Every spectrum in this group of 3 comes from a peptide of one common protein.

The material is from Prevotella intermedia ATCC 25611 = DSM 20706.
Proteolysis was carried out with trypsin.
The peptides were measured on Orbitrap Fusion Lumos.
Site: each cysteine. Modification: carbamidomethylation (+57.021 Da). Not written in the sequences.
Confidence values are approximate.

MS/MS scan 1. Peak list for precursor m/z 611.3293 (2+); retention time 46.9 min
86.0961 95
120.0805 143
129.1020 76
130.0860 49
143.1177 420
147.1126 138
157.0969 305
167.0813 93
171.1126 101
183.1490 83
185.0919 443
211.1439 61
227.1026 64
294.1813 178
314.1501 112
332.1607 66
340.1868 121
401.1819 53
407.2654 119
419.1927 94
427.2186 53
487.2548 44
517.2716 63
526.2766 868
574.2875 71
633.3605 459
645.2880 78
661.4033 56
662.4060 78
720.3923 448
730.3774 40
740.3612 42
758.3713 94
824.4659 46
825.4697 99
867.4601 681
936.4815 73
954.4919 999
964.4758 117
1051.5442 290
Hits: {"GLPSFSPELFK": "99%"}
Ion assignments: 86.0961 = imm. L/I, 120.0805 = imm. F, 129.1020 = y1-H2O, 130.0860 = y1-NH3, 143.1177 = a2, 147.1126 = y1, 157.0969 = PS-CO internal, 167.0813 = PS-H2O internal, 171.1126 = b2, 183.1490 = LP-CO internal, 185.0919 = PS internal, 211.1439 = LP internal, 227.1026 = PE internal, 294.1813 = y2, 314.1501 = PSF-H2O internal, 332.1607 = PSF internal, 340.1868 = PEL internal, 407.2654 = y3, 419.1927 = PSFS internal, 427.2186 = SPEL internal, 487.2548 = PELF internal, 517.2716 = y9-H2O 2+, 526.2766 = y9 2+, 633.3605 = y5, 645.2880 = PSFSPE internal, 720.3923 = y6, 867.4601 = y7, 936.4815 = y8-H2O, 954.4919 = y8, 1051.5442 = y9

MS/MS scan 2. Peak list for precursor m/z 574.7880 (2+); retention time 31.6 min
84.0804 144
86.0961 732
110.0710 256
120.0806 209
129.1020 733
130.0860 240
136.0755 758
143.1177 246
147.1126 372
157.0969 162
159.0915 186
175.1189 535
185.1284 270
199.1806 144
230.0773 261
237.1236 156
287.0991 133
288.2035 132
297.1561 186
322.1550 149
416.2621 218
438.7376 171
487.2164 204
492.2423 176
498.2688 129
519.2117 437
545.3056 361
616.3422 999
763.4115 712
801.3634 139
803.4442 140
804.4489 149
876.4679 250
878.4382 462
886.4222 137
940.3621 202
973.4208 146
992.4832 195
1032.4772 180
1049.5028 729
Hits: {"VGNDFAEQLR": "99%"}
Ion assignments: 86.0961 = imm. L/I, 120.0806 = imm. F, 129.1020 = a2, 157.0969 = b2, 175.1189 = y1, 230.0773 = ND internal, 287.0991 = GND internal, 288.2035 = y2, 416.2621 = y3, 545.3056 = y4, 616.3422 = y5, 763.4115 = y6, 878.4382 = y7, 992.4832 = y8, 1032.4772 = y9-NH3, 1049.5028 = y9

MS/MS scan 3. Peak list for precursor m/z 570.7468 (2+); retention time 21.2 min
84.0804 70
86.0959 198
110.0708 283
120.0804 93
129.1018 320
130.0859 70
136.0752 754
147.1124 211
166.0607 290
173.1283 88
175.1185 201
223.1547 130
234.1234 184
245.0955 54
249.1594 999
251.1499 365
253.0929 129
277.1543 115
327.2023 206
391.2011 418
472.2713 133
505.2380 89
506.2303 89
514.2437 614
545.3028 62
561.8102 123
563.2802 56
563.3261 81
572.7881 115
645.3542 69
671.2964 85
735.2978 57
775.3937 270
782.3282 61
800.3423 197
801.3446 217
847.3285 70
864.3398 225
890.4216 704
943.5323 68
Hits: {"YIENDDPM[Oxidation]K": "99%"}
Ion assignments: 84.0804 = imm. K-NH3, 86.0959 = imm. L/I, 129.1018 = y1-H2O, 130.0859 = y1-NH3, 136.0752 = imm. Y, 147.1124 = y1, 249.1594 = a2, 277.1543 = b2, 327.2023 = y3-CH4SO, 391.2011 = y3, 506.2303 = y4, 671.2964 = y6-CH4SO, 735.2978 = y6, 800.3423 = y7-CH4SO, 864.3398 = y7

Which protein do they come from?
Peptide chain release factor 3 (prfC, A0A2M8TSS5).

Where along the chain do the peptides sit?
VGNDFAEQLR (211-220), GLPSFSPELFK (382-392), YIENDDPMK (393-401).

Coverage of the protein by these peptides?
Covered: 30 of 522 residues = 6%.